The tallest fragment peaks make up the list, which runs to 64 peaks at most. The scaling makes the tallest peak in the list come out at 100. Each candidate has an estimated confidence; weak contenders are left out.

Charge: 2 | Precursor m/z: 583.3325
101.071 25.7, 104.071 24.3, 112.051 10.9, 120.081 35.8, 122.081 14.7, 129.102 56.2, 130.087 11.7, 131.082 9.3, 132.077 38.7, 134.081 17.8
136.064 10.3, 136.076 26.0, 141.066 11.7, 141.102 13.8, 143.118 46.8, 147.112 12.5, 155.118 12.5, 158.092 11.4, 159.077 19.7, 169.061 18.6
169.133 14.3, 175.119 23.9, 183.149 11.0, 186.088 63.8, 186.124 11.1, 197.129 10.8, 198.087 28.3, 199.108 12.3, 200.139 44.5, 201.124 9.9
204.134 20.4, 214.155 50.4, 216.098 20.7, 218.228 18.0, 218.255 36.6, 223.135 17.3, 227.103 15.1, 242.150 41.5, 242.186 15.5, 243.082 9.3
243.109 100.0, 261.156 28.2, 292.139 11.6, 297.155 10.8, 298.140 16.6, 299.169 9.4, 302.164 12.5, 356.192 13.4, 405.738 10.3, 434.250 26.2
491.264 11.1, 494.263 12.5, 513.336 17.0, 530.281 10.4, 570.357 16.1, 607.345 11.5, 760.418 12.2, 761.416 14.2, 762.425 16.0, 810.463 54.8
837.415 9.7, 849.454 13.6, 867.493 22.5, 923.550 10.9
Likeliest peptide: (cam)-GQLPEAPVIGK
Match probability: 0.65
Could also be: other, probability 0.35
Measured neutral mass: 1164.650 Da
Assignments:
243.109 b2
129.102 y1-H2O
810.463 y8
101.071 Q immonium
204.134 y2
513.336 y5
849.454 b8
356.192 b3
147.112 y1
130.087 y1-NH3
186.124 y2-H2O
923.550 y9
405.738 y8++

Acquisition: The sample originates from Homo sapiens. Conditions of this sample: material: CD4+ T helper cells (TH0 culture); treatment: UV crosslinking; extract: oligo-dT RNA interactome capture eluate, RNase treated. Cleavage enzyme: trypsin. Fragmentation by HCD; spectra measured on Q Exactive HF.